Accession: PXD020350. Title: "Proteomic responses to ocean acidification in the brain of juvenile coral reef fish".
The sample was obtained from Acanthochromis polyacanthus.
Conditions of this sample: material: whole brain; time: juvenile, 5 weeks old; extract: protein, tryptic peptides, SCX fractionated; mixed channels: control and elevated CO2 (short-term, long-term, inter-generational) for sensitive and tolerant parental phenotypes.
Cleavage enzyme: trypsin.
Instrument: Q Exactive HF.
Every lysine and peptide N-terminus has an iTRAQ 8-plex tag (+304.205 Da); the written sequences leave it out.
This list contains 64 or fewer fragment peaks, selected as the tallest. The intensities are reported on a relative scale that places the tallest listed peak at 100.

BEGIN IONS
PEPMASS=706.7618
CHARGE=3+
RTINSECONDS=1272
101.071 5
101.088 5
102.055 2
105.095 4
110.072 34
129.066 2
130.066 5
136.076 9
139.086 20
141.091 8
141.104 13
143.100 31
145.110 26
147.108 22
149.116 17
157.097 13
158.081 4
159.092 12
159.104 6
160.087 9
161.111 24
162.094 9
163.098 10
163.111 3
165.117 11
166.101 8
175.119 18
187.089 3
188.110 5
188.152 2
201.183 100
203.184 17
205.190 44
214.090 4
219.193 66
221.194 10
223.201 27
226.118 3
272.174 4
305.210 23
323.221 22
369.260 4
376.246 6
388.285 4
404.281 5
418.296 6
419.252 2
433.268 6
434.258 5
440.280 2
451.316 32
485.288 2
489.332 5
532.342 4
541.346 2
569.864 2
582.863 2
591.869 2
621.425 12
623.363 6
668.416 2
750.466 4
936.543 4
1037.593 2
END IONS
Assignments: 451.316 = y1 | 621.425 = y3 | 750.466 = y4 | 936.543 = y5 | 1037.593 = y6 | 369.260 = b1++ | 541.346 = b5++ | 591.869 = b6++ | 532.342 = b5-H2O++ | 582.863 = b6-H2O++ | 102.055 = immonium E | 159.092 = immonium W | 305.210 = whole tag
Candidate sequences:
#1 KSSGLTWEGLK: strong
Molecular formula: C75[13C]21H160N23[15N]3O26; Monoisotopic mass: 2117.2613 Da; Mass error: +1.1 ppm; Protein: Serotransferrin (A0A3Q1FJK2); Residues: 438-448; Protein's organism: Acanthochromis polyacanthus; Observed mass: 2117.264 Da; Stretches of unproven order: S2-L5, G9-L10